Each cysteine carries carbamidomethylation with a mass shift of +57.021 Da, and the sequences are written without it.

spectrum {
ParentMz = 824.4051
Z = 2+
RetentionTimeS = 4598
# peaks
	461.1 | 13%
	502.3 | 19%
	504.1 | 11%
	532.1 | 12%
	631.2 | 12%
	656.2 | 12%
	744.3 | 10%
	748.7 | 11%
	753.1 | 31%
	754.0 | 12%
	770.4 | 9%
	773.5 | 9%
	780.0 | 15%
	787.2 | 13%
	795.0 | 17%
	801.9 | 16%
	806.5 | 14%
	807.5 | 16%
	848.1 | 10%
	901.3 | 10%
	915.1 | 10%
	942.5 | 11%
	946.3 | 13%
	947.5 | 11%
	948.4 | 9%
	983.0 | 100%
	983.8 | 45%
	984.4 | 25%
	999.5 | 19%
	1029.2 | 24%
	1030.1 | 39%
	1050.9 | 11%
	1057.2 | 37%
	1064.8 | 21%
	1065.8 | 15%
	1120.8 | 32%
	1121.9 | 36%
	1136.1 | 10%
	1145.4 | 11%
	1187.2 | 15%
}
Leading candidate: SELSDGIAMLVAGNDR
Certainty: 90%
Mods: none
Molecular formula: C67H114N20O26S
Mass error: +1.4 ppm
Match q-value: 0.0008
Precursor neutral mass: 1646.796 Da
Peak annotations:
  461.1 y4
  504.1 a5
  532.1 y5 or b5
  631.2 y6
  744.3 y7
  946.3 y9

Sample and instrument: Proteolytic enzyme: trypsin. Fragmented by CID. Fragment m/z values are accurate only to about 0.5.